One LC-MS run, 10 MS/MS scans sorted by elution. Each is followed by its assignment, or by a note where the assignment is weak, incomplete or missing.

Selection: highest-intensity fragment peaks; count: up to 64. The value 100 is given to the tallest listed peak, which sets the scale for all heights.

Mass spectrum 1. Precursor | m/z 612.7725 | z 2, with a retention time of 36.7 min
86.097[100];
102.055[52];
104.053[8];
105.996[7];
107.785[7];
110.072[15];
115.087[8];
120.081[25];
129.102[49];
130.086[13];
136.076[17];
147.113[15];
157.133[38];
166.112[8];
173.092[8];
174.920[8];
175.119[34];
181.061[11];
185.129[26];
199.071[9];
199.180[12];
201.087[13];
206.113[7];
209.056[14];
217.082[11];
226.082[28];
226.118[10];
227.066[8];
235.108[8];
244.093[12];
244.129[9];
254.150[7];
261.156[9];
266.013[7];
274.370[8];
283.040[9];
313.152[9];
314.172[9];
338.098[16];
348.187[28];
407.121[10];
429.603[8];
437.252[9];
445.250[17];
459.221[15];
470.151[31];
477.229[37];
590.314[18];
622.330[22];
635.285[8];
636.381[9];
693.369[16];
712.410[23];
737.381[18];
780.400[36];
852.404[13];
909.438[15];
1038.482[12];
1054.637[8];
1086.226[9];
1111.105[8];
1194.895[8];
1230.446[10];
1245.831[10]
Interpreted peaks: [(147.113, "y1 +K"), (261.156, "y2 +N"), (348.187, "y3 +S"), (477.229, "y4 +E"), (590.314, "y5 +I"), (737.381, "y6 +F"), (852.404, "y7 +D"), (244.093, "b2 +EN"), (129.102, "y1-H2O"), (130.086, "y1-NH3"), (244.129, "y2-NH3"), (459.221, "y4-H2O"), (226.082, "b2-H2O"), (227.066, "b2-NH3"), (470.151, "b4-H2O"), (102.055, "a1"), (199.071, "internal ES-H2O"), (217.082, "internal ES"), (86.097, "immonium L/I"), (120.081, "immonium F")]
Candidate peptides:
* ENEDFIESNK 99%
Likely also present: LAEESANAYVR (2+, m/z 611.81): y1 175.119, b2 185.129, b3 314.172, y3 437.252, y5 622.330, y6 693.369, y7 780.400, y8 909.438, y9 1038.482

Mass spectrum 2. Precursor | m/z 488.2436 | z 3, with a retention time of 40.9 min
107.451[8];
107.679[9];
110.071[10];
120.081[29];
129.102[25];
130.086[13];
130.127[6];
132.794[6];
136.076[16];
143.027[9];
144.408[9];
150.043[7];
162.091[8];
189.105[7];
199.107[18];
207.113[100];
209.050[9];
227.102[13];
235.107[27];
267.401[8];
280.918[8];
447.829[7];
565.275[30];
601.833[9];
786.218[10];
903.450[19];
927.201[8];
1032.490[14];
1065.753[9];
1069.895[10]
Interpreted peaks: [(903.450, "y7"), (1032.490, "y8 +E"), (565.275, "y9^2 +P"), (235.107, "b2 +SF"), (129.102, "y1-H2O"), (130.086, "y1-NH3"), (207.113, "a2"), (199.107, "internal PE-CO"), (227.102, "internal PE"), (120.081, "immonium F")]
Candidate peptides:
* SFVPEDENLREK 90%

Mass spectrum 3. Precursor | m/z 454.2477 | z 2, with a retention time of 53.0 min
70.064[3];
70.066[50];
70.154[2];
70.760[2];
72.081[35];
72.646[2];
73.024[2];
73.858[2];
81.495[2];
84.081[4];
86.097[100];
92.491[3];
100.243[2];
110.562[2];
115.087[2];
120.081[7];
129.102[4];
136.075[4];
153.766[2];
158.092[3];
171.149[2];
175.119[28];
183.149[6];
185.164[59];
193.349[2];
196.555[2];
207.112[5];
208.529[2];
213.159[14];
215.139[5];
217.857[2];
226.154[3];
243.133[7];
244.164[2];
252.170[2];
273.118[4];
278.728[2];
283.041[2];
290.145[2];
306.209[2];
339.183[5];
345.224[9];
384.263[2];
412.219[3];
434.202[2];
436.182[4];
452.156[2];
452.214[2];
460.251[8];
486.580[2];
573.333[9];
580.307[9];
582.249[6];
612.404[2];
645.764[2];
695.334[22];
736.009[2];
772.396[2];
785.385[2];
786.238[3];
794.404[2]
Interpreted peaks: [(175.119, "y1 +R"), (290.145, "y2 +D"), (582.249, "y4 +EY"), (695.334, "y5 +L"), (794.404, "y6 +V"), (213.159, "b2 +LV"), (158.092, "y1-NH3"), (273.118, "y2-NH3"), (436.182, "y3-NH3"), (185.164, "a2"), (215.139, "internal LE-CO"), (243.133, "internal LE"), (72.081, "immonium V"), (86.097, "immonium L/I"), (136.075, "immonium Y")]
Candidate peptides:
* LVLEYDR 95%
Likely also present: KPEGPAPIIDAVR (3+, m/z 454.93): b2 226.154, y3 345.224, b4 412.219, y4 460.251, y5 573.333, b6 580.307

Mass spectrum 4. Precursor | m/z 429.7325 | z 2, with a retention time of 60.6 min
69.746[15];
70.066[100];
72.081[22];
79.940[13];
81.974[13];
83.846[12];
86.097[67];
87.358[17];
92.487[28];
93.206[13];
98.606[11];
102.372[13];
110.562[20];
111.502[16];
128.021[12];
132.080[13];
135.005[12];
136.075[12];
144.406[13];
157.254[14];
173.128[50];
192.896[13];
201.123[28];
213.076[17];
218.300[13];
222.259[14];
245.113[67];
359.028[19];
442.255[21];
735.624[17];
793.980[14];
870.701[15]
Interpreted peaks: [(245.113, "y2 +PE"), (201.123, "b2 +TV"), (173.128, "a2"), (70.066, "immonium P"), (72.081, "immonium V"), (86.097, "immonium L/I")]
Candidate peptides:
* TVLNVSPE 90%

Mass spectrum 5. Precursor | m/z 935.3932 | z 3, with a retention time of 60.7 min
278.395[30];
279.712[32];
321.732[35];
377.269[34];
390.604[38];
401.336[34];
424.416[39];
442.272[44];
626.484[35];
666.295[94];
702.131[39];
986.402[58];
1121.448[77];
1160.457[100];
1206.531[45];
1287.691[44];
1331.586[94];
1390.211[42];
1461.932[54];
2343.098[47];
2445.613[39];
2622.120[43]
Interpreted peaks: [(1121.448, "y9"), (1331.586, "y11 +PL"), (666.295, "y11^2"), (1160.457, "b10")]
Candidate peptides:
* SSPKEEEEEDPESPLEEEEEEAEK 60%

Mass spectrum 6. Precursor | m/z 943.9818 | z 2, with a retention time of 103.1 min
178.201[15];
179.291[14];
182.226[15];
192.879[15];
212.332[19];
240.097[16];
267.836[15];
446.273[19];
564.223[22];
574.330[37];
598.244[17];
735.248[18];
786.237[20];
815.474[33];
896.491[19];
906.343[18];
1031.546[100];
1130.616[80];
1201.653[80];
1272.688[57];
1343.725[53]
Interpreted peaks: [(446.273, "y4"), (574.330, "y6 +GA"), (815.474, "y8 +LQ"), (1031.546, "y10 +SE"), (1130.616, "y11 +V"), (1201.653, "y12 +A"), (1272.688, "y13 +A"), (1343.725, "y14 +A"), (598.244, "b6-NH3")]
Candidate peptides:
* ASQQEAAAVSELQGALASR 90%

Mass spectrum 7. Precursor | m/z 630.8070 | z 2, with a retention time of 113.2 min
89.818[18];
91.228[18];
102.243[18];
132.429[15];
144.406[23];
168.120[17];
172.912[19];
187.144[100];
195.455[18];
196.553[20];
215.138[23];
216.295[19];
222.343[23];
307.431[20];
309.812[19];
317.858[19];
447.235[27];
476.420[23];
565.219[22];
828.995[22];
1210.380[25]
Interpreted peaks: [(447.235, "y4"), (215.138, "b2 +TL"), (187.144, "a2")]
Candidate peptides:
* TLMGTYFGGWK 60%

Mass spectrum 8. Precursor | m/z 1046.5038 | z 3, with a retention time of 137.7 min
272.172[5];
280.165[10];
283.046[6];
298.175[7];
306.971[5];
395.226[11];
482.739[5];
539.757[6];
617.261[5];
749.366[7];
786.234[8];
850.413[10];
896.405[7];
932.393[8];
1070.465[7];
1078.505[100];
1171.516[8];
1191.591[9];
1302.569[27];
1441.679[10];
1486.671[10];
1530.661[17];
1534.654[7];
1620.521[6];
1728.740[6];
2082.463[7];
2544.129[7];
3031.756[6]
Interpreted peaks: [(749.366, "y7"), (850.413, "y8 +T"), (1078.505, "y10 +PM"), (539.757, "y10^2"), (1191.591, "y11 +I"), (1441.679, "y13 +SY"), (1302.569, "b12"), (280.165, "internal SPL-H2O"), (298.175, "internal SPL"), (395.226, "internal PSPL"), (617.261, "internal PMTGTE")]
Candidate peptides:
* WTSEGEGHFSIAPSPLSYIPMTGTELSDK 90%

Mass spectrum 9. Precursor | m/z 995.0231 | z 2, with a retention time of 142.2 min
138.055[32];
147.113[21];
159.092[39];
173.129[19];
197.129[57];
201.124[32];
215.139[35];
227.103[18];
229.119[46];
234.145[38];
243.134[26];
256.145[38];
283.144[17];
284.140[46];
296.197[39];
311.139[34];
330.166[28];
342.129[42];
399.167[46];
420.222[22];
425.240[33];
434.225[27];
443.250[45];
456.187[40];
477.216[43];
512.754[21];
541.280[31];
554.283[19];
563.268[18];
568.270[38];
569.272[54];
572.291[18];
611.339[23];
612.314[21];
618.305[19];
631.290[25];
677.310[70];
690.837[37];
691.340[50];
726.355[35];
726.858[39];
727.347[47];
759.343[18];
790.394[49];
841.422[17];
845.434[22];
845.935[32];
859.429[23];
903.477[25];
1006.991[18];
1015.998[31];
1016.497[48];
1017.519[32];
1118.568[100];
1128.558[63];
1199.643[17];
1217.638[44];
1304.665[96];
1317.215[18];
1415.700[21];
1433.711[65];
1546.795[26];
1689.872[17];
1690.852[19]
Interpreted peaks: [(147.113, "y1 +K"), (234.145, "y2 +S"), (434.225, "y4 +AE"), (563.268, "y5 +E"), (677.310, "y6 +N"), (790.394, "y7 +L"), (903.477, "y8 +L"), (1017.519, "y9 +N"), (1118.568, "y10 +T"), (1217.638, "y11 +V"), (1304.665, "y12 +S"), (1433.711, "y13 +E"), (1546.795, "y14 +L"), (215.139, "b2 +IT"), (443.250, "b4 +VE"), (1199.643, "b11"), (1415.700, "y13-H2O"), (197.129, "b2-H2O"), (296.197, "b3-H2O"), (425.240, "b4-H2O"), (330.166, "internal TVE")]
Candidate peptides:
* ITVELESVTNLLNEAESK 99%

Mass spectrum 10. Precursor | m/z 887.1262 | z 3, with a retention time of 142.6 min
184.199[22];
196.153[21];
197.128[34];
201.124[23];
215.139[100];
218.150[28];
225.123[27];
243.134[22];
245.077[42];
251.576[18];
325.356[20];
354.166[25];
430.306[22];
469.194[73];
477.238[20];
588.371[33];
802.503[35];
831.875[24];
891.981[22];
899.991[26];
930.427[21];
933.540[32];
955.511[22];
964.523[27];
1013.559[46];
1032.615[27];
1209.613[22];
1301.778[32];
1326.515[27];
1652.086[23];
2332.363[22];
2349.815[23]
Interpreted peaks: [(218.150, "y2 +AK"), (430.306, "y4 +LV"), (588.371, "y6 +GT"), (802.503, "y8 +TL"), (933.540, "y9 +M"), (1032.615, "y10 +V"), (1301.778, "y13 +GVI"), (899.991, "y18^2"), (1013.559, "y20^2 +VQ"), (243.134, "b2 +EL"), (201.124, "y2-NH3"), (955.511, "y19-NH3^2"), (225.123, "b2-H2O"), (354.166, "b3-H2O"), (469.194, "b4-H2O"), (930.427, "b8-H2O"), (215.139, "a2"), (245.077, "internal ED")]
Candidate peptides:
* ELEDFVQSSGEHGVIVMTLGTLVAK 90%

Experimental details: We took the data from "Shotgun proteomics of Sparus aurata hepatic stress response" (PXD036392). The sample analysed here came from Sparus aurata. Sample details: material: liver; trial: overcrowding; time: 54 days. Enzymatic digestion was performed using trypsin. Measurements were performed with Q Exactive as the instrument.